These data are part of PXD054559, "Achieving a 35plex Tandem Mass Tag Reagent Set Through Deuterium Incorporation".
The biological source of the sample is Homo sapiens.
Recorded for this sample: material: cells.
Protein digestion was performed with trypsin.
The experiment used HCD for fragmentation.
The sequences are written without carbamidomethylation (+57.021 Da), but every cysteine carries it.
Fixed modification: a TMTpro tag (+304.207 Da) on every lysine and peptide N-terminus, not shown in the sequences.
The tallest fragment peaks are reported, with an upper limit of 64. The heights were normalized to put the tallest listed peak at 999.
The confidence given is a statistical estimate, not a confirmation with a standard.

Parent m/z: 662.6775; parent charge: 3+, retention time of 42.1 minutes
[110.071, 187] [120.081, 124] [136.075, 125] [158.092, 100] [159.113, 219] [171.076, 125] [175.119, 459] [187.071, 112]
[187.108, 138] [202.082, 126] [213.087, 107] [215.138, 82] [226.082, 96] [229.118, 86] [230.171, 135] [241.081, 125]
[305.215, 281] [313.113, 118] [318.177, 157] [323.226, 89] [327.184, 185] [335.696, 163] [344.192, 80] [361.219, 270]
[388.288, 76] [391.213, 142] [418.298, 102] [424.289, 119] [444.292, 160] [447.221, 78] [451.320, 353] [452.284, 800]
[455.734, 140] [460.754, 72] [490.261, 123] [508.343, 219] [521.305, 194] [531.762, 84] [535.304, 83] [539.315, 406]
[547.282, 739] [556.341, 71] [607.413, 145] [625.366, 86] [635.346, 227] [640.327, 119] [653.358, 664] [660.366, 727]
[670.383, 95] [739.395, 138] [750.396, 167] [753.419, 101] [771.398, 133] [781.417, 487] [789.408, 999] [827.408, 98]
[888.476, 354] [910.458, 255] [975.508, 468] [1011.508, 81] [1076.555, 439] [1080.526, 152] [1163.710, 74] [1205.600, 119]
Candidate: FSNQETSVEIGESVR, 99%
Formula: C78[13C]7H137N21[15N]2O31; Calculated monoisotopic mass: 1985.0026 Da; Mass error: +4.0 ppm; Matched intensity: 70%; Backbone bonds with an ion: 13 of 14; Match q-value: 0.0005; Protein match: Ribose-phosphate pyrophosphokinase 2 (PRPS2, P11908); Location: 35-49; Protein's organism: Homo sapiens; Neutral mass: 1985.011 Da
Ions assigned: 120.08: imm F, 158.09: y1-NH3, 159.11: int. SV-CO, 175.12: y1, 187.07: int. GE, 187.11: int. SV, 202.08: int. SN, 229.12: int. VE, 305.22: intact tag, 344.19: y3-NH3, 361.22: y3, 424.29: a1, 452.28: b1, 490.26: y4, 521.31: b2-H2O, 539.32: b2, 547.28: y5, 625.37: a3, 635.35: b3-H2O, 653.36: b3, 660.37: y6, 753.42: a4, 771.40: y7-H2O, 781.42: b4, 789.41: y7, 888.48: y8, 910.46: b5, 975.51: y9, 1011.51: b6, 1076.56: y10, 1080.53: b7-H2O, 1205.60: y11